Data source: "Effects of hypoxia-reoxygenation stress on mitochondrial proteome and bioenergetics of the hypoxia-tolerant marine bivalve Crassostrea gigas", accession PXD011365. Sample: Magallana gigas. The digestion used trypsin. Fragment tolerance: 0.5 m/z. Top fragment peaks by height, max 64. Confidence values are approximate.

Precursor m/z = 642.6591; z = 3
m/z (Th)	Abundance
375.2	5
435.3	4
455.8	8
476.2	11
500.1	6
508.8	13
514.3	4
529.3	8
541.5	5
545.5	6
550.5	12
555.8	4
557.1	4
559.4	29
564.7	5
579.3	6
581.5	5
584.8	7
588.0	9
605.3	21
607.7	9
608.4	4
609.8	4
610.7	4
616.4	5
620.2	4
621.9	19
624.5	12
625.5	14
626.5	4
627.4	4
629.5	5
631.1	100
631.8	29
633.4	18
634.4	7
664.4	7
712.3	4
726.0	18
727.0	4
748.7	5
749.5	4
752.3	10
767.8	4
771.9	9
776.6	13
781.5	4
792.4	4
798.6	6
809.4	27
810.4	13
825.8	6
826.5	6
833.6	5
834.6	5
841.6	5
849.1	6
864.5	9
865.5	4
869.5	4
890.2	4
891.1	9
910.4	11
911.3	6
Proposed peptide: QKVEALEAFTGFETNNK [99%]
Molecular formula: C85H132N22O29
Theoretical neutral mass: 1924.9531 Da
Matched intensity: 35%
Neutral mass: 1924.955 Da
Order not shown by the fragments: Q1-A8, N15-K17
Interpreted peaks: 559.4 = b10²⁺; 809.4 = y7; 605.3 = y5; 726.0 = b13²⁺; 508.8 = b9²⁺; 810.4 = y7 isotope; 776.6 = b14²⁺; 550.5 = b10-H2O²⁺; 910.4 = y8; 476.2 = y4; 752.3 = y6; 588.0 = b11²⁺; 529.3 = y9²⁺; 455.8 = y8²⁺; 911.3 = y8 isotope; 375.2 = y3; 869.5 = b8